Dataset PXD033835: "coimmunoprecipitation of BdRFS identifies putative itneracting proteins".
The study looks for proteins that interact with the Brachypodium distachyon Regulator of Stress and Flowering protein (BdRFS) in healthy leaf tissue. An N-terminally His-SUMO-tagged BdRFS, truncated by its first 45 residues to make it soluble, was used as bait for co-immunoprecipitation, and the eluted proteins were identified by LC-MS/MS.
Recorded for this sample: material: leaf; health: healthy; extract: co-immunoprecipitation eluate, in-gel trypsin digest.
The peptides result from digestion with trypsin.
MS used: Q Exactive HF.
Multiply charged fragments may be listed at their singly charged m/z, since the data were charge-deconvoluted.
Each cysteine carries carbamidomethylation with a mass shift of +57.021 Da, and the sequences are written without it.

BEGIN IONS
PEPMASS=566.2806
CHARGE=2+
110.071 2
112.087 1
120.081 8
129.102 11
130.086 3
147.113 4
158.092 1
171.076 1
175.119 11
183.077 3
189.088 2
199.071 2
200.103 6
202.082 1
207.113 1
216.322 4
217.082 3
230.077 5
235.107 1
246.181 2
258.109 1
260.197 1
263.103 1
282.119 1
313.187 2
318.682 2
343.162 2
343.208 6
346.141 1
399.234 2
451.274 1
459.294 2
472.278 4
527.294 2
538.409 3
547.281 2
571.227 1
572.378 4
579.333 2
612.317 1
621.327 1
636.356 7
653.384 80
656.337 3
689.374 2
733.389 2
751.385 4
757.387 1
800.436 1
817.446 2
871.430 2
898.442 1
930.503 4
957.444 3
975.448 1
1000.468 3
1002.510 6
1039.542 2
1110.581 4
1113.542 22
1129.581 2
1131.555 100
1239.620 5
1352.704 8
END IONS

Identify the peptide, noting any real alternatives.
ESFDGPRPAR
Reliability: 0.99

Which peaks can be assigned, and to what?
1131.555 (p), 653.384 (y6), 175.119 (y1), 120.081 (imm. F), 636.356 (y6-NH3), 343.208 (y3), 1002.510 (y9), 751.385 (y7-NH3), 217.082 (b2), 957.444 (b9), 189.088 (a2), 318.682 (y6-NH3²⁺), 579.333 (y5-NH3), 199.071 (b2-H2O), 112.087 (imm. R-NH3), 158.092 (y1-NH3), 346.141 (b3-H2O)

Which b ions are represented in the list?
b2 and b9.

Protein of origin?
Uncharacterized protein (LOC100827723, I1IQE0), residues 74 to 83.